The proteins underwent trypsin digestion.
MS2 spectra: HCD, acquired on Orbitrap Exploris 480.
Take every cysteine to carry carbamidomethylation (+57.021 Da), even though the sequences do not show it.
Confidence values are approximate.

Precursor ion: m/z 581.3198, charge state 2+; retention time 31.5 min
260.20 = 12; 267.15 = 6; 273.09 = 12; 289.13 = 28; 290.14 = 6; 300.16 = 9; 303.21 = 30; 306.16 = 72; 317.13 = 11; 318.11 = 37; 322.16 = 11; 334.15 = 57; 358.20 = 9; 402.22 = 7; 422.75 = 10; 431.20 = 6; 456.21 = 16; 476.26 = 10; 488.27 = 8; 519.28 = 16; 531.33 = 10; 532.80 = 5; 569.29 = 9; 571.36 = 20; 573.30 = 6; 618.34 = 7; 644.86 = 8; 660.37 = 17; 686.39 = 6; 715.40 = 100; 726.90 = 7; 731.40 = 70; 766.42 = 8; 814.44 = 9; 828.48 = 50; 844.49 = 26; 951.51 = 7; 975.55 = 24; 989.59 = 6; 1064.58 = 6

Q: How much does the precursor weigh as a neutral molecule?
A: 1160.625 Da, calculated as (m/z − 1.00728) × 2.

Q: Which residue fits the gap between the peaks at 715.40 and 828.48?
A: The gap amounts to 113.08; the matching residue is leucine or isoleucine (L/I) at residue mass 113.08.

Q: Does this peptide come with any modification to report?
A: No reportable modification.

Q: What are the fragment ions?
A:
y2	260.20
y5	519.28
y6	618.34
y7	715.40
y7^2	358.20
y8	828.48
y9	975.55
b2	334.15
a2	306.16
internal PVSGD	456.21
internal PVSGDL	569.29

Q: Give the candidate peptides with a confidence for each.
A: WFLPVSGDLK [0.99]

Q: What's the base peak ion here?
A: The identity of the m/z 715.40 peak is y7: the last 7 residues (PVSGDLK), charge 1+.